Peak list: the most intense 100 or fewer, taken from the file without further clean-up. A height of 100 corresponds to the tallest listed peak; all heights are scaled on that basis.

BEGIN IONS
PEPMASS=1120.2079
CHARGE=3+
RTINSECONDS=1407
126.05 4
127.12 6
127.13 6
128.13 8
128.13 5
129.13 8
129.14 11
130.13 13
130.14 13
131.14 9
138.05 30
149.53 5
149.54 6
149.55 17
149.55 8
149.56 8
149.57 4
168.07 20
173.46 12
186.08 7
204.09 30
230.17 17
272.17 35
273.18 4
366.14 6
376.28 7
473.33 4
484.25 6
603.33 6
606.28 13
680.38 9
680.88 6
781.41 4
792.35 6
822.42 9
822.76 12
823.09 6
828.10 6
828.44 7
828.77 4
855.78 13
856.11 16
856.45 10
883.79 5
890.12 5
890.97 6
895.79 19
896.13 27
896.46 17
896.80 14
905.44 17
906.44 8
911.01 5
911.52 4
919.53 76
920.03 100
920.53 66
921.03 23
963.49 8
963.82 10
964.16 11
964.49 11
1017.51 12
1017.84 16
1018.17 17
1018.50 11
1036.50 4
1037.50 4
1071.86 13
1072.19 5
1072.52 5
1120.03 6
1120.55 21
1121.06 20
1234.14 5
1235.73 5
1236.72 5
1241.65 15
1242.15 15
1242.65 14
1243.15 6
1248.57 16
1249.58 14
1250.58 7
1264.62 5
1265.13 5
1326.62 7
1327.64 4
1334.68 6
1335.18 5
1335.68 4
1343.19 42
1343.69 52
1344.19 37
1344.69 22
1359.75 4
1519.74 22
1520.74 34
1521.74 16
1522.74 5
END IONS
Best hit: (+229.16)-TC(+57.02)DWLPK(+229.16)PN(+876.32)MSASC(+57.02)K(+229.16)
Assignment confidence: strong, 90%
Modifications: a TMT 6/10/11-plex tag on the N-terminus, carbamidomethylation on C2, a TMT 6/10/11-plex tag on K7, an N-glycan of composition HexNAc2Hex2Fuc1 on N9, carbamidomethylation on C14 and a TMT 6/10/11-plex tag on K15
Formula: C133[13C]12H235N26[15N]3O54S3
Precursor mass error: +0.3 ppm
Matched intensity: 48%
Backbone bonds with an ion: 6 of 14
Protein's organism: Homo sapiens
Stretches of unproven order: T1-D3, P6-K7, P8-M10, S11-C14
Marked peaks: y1 = 376.28 | y5 = 781.41 | b3 = 606.28 | b4 = 792.35 | b5 = 905.44 | b7 = 1359.75 | b7(2+) = 680.38 | oxonium HexNAc fragment = 138.05 | oxonium HexNAc-2H2O = 168.07 | oxonium HexNAc-H2O = 186.08 | oxonium HexNAc = 204.09 | oxonium HexHexNAc = 366.14 | Y0(3+) = 828.10 | Y1(3+) = 895.79 | Y2(3+) = 963.49 | Y3(3+) = 1017.51 | Y0(2+) = 1241.65 | Y1(2+) = 1343.19 | whole tag = 230.17 | reporter ion = 127.12 | reporter ion = 127.13 | reporter ion = 128.13 | reporter ion = 128.13 | reporter ion = 129.13 | reporter ion = 129.14 | reporter ion = 130.13 | reporter ion = 130.14 | reporter ion = 131.14 | b7(2+) iso1 = 680.88 | Y0(3+) iso1 = 828.44 | Y0(3+) iso2 = 828.77 | Y1(3+) iso1 = 896.13 | Y1(3+) iso2 = 896.46 | Y1(3+) iso3 = 896.80 | b5 iso1 = 906.44 | Y2(3+) iso1 = 963.82 | Y2(3+) iso2 = 964.16 | Y2(3+) iso3 = 964.49 | Y3(3+) iso1 = 1017.84 | Y3(3+) iso2 = 1018.17 | Y3(3+) iso3 = 1018.50 | Y0(2+) iso1 = 1242.15 | Y0(2+) iso2 = 1242.65 | Y0(2+) iso3 = 1243.15 | Y1(2+) iso1 = 1343.69 | Y1(2+) iso2 = 1344.19 | Y1(2+) iso3 = 1344.69

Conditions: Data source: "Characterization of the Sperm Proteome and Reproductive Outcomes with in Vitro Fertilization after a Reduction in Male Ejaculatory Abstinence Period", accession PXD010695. Biological source: Homo sapiens. Protein digestion was performed with trypsin. Acquired on Orbitrap Fusion with HCD.